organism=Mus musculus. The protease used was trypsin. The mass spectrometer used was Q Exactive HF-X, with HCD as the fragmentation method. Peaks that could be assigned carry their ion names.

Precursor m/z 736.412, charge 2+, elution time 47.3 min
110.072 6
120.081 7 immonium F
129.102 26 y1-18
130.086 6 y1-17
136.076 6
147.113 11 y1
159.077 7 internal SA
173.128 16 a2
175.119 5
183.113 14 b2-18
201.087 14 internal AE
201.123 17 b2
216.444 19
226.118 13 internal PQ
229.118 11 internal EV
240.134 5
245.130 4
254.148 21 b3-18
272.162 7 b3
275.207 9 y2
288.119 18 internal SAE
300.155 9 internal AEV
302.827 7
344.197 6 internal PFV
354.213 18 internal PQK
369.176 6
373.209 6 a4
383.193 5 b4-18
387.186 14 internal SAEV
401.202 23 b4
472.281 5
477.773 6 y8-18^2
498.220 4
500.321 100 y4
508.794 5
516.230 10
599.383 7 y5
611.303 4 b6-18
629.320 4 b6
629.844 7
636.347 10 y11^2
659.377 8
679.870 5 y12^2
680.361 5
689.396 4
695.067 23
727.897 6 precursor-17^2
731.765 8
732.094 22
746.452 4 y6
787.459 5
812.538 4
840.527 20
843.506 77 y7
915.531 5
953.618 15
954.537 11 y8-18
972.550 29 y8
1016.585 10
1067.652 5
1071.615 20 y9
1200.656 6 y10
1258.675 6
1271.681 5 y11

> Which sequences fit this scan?
LSAEVEPFVPQKK [high]

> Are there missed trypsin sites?
1, after K12.

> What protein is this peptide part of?
Selenocysteine insertion sequence-binding protein 2-like (Secisbp2l, Q6A098), residues 12 to 24.